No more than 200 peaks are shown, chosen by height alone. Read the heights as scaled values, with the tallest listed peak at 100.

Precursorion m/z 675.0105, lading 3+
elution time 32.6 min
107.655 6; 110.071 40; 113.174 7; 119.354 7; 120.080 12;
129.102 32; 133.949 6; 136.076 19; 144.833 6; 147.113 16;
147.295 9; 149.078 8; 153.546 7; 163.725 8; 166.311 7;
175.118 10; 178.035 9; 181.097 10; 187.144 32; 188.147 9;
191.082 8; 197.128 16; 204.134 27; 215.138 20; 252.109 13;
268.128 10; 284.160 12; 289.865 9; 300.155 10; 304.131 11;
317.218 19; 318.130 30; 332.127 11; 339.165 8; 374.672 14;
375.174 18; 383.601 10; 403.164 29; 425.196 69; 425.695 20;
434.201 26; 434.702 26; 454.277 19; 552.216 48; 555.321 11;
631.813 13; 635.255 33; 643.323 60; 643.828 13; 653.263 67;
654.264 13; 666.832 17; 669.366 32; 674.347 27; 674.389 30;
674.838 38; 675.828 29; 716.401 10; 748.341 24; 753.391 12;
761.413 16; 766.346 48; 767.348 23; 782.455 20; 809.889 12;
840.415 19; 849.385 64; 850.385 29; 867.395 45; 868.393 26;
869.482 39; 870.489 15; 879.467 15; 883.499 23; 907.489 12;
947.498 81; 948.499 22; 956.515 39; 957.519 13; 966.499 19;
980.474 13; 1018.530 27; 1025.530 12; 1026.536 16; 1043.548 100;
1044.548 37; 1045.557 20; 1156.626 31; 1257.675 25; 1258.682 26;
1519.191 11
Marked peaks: 110.07 immonium H | 129.10 y1-H2O | 147.11 y1 | 187.14 internal TI-CO | 188.15 internal TI-CO 13C | 197.13 internal TI-H2O | 204.13 y2 | 215.14 internal TI | 252.11 b2 | 317.22 y3 | 318.13 b6-H2O++ | 374.67 b7-H2O++ | 425.20 b8-H2O++ | 425.70 b8-H2O++ 13C | 434.20 b8++ | 434.70 b8++ 13C | 454.28 y4 | 552.22 b5 | 555.32 y5 | 635.26 b6-H2O | 653.26 b6 | 654.26 b6 13C | 669.37 y6 | 748.34 b7-H2O | 766.35 b7 | 767.35 b7 13C | 782.46 y7 | 849.39 b8-H2O | 850.39 b8-H2O 13C | 867.40 b8 | 868.39 b8 13C | 869.48 y8 | 870.49 y8 13C | 956.52 y9 | 957.52 y9 13C | 980.47 b9 | 1025.53 y10-H2O | 1043.55 y10 | 1044.55 y10 13C | 1045.56 y10 13C2 | 1156.63 y11 | 1257.68 y12 | 1258.68 y12 13C
Top hit: HNDNATITLSSSLNTHIGK
Confidence in the match: secure
Modified residues: none | Chemical formula: C84H139N27O31 | Monoisotopic mass: 2022.0130 Da | Precursor error: -1.7 ppm | Explained intensity: 62% | Order not fixed by the main ion series: H1-N2, D3-A5
Apparently also in the isolation window: SPM(ox)APVTM(ox)GLASR [z=2] - 175.12 y1 | 332.13 b3 | 403.16 b4 | 947.50 y9 | 1018.53 y10

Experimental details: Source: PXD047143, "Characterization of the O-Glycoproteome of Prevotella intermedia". Sample source (organism): Prevotella intermedia ATCC 25611 = DSM 20706. Cleaved with trypsin. Instrument used: Orbitrap Fusion Lumos.